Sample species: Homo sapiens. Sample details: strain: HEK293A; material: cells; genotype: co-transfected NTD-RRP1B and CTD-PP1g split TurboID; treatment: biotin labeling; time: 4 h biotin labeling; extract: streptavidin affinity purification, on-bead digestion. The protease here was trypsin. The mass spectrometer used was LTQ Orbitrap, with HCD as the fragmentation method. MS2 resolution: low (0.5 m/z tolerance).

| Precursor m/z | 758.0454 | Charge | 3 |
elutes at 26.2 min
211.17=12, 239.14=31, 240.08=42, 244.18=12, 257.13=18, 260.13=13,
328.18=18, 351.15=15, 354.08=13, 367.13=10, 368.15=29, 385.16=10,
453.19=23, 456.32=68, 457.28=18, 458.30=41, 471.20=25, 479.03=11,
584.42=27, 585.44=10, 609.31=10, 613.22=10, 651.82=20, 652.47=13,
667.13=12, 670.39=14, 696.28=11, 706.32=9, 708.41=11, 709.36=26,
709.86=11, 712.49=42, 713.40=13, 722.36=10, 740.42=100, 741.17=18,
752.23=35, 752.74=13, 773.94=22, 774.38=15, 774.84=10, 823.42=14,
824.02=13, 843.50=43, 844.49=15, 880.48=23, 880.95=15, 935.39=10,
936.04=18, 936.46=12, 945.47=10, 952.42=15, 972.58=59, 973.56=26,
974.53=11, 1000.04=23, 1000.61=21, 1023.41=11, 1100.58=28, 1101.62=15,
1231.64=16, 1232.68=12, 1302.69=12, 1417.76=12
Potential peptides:
1) QQQQNVEDAMKEMQKPLAR - 0.99
Theoretical neutral mass: 2271.1100 Da
Precursor mass error: +1.9 ppm
Neutral mass: 2271.114 Da
Stretches of unproven order: P16-R19
Marked peaks:
456.32: y4
584.42: y5
712.49: y6
843.50: y7
972.58: y8
1100.58: y9
1231.64: y10
1302.69: y11
651.82: y11++
1417.76: y12
773.94: y13++
823.42: y14++
880.48: y15++
257.13: b2
385.16: b3
239.14: b2-H2O
240.08: b2-NH3
368.15: b3-NH3
609.31: b5-H2O
708.41: b6-H2O
952.42: b8-H2O
706.32: b12-H2O++
709.36: y12++ or b6-NH3
752.23: precursor-H2O+++
457.28: y4 13C
585.44: y5 13C
713.40: y6 13C
844.49: y7 13C
973.56: y8 13C
1101.62: y9 13C
1232.68: y10 13C